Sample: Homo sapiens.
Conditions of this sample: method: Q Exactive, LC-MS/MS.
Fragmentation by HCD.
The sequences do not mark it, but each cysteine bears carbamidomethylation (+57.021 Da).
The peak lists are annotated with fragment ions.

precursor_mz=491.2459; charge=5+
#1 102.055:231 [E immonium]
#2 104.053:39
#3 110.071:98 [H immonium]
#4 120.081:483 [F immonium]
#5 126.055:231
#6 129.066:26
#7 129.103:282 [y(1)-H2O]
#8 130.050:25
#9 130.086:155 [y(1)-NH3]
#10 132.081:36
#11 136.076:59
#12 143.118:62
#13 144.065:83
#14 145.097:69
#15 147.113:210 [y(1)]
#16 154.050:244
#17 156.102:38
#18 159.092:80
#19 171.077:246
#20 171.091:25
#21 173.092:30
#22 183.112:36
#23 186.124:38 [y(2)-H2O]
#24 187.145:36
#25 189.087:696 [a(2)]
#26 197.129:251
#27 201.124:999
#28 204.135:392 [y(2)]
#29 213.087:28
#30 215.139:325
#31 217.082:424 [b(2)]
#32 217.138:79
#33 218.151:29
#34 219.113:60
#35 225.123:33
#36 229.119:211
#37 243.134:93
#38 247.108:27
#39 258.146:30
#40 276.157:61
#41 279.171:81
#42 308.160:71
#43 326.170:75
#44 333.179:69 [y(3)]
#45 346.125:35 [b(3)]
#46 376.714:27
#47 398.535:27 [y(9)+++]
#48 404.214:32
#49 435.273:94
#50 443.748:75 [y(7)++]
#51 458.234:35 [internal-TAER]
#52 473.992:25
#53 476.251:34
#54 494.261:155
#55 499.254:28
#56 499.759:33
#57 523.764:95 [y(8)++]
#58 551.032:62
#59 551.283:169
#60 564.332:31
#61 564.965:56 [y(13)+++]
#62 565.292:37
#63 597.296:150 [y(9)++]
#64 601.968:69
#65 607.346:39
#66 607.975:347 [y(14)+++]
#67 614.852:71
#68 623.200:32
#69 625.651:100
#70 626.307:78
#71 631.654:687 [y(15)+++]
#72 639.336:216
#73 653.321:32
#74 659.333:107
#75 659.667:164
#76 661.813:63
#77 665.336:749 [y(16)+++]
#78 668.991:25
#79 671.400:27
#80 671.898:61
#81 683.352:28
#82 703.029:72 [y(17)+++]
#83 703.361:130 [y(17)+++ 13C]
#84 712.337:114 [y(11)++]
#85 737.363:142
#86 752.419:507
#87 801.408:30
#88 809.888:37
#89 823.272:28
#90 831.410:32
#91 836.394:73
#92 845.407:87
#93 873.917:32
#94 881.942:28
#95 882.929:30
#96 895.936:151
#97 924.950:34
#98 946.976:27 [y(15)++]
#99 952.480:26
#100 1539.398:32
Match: SEELTAERITEFCHRFLEGK
Assignment confidence: 0.99
Other possibilities: none in contention
Mods: only the fixed ones | Chemical formula: C106H166N30O35S | Monoisotopic mass: 2451.1853 Da | Precursor mass error: +3.2 ppm | Bonds covered: 13 of 19 | Taxon: Homo sapiens | Neutral mass: 2451.193 Da | Residues whose order the peaks leave open: S1-E2, R8-I9, T10-E11, H14-L17